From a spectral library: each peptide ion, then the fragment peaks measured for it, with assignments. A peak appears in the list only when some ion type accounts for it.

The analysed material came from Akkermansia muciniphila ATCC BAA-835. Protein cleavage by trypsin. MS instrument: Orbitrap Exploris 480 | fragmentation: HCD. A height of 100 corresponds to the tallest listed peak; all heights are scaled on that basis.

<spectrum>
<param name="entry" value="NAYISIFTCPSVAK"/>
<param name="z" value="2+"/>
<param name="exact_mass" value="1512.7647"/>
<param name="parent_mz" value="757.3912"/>
<peaks>
<Peak mz="120.081" rel="13" annotation="imm. F"/>
<Peak mz="129.102" rel="24" annotation="y1-H2O"/>
<Peak mz="136.076" rel="99" annotation="imm. Y"/>
<Peak mz="147.114" rel="3" annotation="y1"/>
<Peak mz="158.092" rel="23" annotation="a2"/>
<Peak mz="186.087" rel="32" annotation="b2"/>
<Peak mz="201.123" rel="5" annotation="y2-NH3"/>
<Peak mz="218.150" rel="4" annotation="y2"/>
<Peak mz="235.108" rel="6" annotation="int AY"/>
<Peak mz="249.159" rel="11" annotation="int YI-CO"/>
<Peak mz="277.156" rel="6" annotation="int YI"/>
<Peak mz="284.161" rel="3" annotation="int PSV"/>
<Peak mz="317.219" rel="3" annotation="y3"/>
<Peak mz="321.157" rel="7" annotation="a3"/>
<Peak mz="332.125" rel="7" annotation="b3-NH3"/>
<Peak mz="346.175" rel="5" annotation="int YIS-H2O"/>
<Peak mz="348.192" rel="3" annotation="int AYI"/>
<Peak mz="349.151" rel="100" annotation="b3"/>
<Peak mz="355.199" rel="4" annotation="int PSVA"/>
<Peak mz="364.187" rel="4" annotation="int YIS"/>
<Peak mz="462.236" rel="7" annotation="b4"/>
<Peak mz="501.303" rel="41" annotation="y5"/>
<Peak mz="531.256" rel="10" annotation="b5-H2O"/>
<Peak mz="549.269" rel="5" annotation="b5"/>
<Peak mz="604.312" rel="18" annotation="y6"/>
<Peak mz="705.360" rel="27" annotation="y7"/>
<Peak mz="834.420" rel="3" annotation="y8-H2O"/>
<Peak mz="852.428" rel="64" annotation="y8"/>
<Peak mz="965.511" rel="19" annotation="y9"/>
<Peak mz="1034.541" rel="5" annotation="y10-H2O"/>
<Peak mz="1052.544" rel="89" annotation="y10"/>
<Peak mz="1165.629" rel="41" annotation="y11"/>
<Peak mz="1328.694" rel="10" annotation="y12"/>
</peaks>
</spectrum>
Assignment confidence: 0.99